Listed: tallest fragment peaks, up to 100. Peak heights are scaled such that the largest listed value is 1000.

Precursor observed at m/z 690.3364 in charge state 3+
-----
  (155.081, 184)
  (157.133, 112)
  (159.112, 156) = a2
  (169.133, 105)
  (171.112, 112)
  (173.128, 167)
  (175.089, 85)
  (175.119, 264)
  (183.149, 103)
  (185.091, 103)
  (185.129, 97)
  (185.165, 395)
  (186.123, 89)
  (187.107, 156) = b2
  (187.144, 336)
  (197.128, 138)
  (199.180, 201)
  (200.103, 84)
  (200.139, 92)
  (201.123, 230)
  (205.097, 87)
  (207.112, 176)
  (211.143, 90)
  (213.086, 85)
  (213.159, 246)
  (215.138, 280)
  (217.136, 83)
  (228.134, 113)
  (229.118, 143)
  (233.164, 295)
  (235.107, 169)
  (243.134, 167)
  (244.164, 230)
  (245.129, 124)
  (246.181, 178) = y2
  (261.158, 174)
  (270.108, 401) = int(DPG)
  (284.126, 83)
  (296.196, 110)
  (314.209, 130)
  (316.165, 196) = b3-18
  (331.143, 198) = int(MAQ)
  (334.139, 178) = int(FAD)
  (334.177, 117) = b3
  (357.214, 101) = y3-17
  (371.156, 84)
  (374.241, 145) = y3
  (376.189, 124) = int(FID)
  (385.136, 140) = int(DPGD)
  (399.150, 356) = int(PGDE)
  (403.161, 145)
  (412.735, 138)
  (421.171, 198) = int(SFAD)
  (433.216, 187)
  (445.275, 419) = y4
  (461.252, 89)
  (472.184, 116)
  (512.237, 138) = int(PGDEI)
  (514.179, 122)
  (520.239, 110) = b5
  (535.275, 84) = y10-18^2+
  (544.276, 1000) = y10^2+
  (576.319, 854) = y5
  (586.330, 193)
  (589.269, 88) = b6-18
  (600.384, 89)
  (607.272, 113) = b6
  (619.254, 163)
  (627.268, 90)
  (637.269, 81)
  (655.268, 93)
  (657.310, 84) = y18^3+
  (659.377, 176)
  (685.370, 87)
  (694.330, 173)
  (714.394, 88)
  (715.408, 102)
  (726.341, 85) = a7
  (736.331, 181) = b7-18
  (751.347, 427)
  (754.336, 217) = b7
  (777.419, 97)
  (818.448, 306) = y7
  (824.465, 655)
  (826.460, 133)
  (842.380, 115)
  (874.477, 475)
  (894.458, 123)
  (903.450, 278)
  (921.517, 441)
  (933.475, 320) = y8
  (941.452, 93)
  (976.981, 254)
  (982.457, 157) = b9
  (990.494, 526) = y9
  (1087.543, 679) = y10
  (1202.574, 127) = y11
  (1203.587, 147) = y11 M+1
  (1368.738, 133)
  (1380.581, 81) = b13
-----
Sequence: VSFADSFIDPGDEIMAQVK
Match confidence: confident, 99%
Elemental formula: C92H141N21O31S
Theoretical neutral mass: 2067.9823 Da
Matched intensity: 43%
Bond coverage: 16 of 18
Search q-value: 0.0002
Neutral mass: 2067.987 Da

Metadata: The sample material stems from Nicotiana benthamiana. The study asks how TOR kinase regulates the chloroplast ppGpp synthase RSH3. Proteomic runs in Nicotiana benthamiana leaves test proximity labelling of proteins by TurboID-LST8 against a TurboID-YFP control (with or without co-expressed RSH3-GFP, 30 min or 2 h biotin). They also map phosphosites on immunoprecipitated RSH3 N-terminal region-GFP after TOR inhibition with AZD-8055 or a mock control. Experimental condition: material: leaf; treatment: AZD-8055 (TOR inhibitor); dose: 10 µM. The digest was prepared with trypsin. The instrument in this experiment was Q Exactive; ions were fragmented by HCD.